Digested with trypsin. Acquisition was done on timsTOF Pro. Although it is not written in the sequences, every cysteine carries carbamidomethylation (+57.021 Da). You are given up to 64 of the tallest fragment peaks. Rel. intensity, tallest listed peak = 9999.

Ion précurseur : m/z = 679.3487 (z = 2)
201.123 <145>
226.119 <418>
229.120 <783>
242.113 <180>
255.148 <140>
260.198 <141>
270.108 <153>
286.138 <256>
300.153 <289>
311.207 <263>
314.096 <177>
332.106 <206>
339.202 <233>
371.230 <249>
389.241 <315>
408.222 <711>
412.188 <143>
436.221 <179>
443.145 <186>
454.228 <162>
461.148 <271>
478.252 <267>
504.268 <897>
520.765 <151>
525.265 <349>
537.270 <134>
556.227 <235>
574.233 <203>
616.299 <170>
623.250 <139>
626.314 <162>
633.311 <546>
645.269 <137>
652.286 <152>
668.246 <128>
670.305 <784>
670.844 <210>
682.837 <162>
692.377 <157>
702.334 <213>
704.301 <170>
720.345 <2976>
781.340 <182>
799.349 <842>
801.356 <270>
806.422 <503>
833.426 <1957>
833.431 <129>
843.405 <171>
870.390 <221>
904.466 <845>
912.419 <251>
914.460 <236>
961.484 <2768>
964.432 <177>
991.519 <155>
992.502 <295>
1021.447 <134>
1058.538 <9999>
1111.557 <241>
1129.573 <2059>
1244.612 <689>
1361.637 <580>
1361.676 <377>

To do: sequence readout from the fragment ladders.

Neutral precursor mass: 1356.683 Da, from m/z 679.3487 at charge 2+.

y series, C-terminal end first, starting from the mass of water plus a proton (19.018):
y2 260.198: +241.180 = tentatively K + L/I, order unknown
y3 389.241: +129.043 = E
y4 504.268: +115.027 = D
y5 633.311: +129.043 = E
y6 720.345: +87.034 = S
y7 833.426: +113.081 = L/I
y8 904.466: +71.040 = A
y9 961.484: +57.018 = G
y10 1058.538: +97.054 = P
y11 1129.573: +71.035 = A
y12 1244.612: +115.039 = D
Delta (MH+ - last y): 113.08 = L/I

b series, N-terminal end first, starting from the mass of a proton (1.007):
b2 229.120: +228.113 = tentatively D + L/I, or E + V, or M + P, order unknown
b3 300.153: +71.033 = A
b5 454.228: +154.075 = tentatively G + P, order unknown
b6 525.265: +71.037 = A

From these steps alone: LDAPGALSEDE<241.180>. Read L as L or I.

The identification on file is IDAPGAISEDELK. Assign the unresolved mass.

The gap of 241.180 is LK, calculated 241.179.
The peptide's calculated mass is 1356.677 Da.

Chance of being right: 99%
Interpreted peaks:
m/z 201.123: a2
m/z 226.119: APG internal
m/z 229.120: b2
m/z 260.198: y2
m/z 300.153: b3
m/z 339.202: PGAI internal
m/z 371.230: y3-H2O
m/z 389.241: y3
m/z 436.221: b5-H2O
m/z 454.228: b5
m/z 504.268: y4
m/z 520.765: y10-H2O²⁺
m/z 525.265: b6
m/z 633.311: y5
m/z 670.844: precursor-NH3²⁺
m/z 702.334: y6-H2O
m/z 720.345: y6
m/z 833.426: y7
m/z 904.466: y8
m/z 961.484: y9
m/z 1058.538: y10
m/z 1111.557: y11-H2O
m/z 1129.573: y11
m/z 1244.612: y12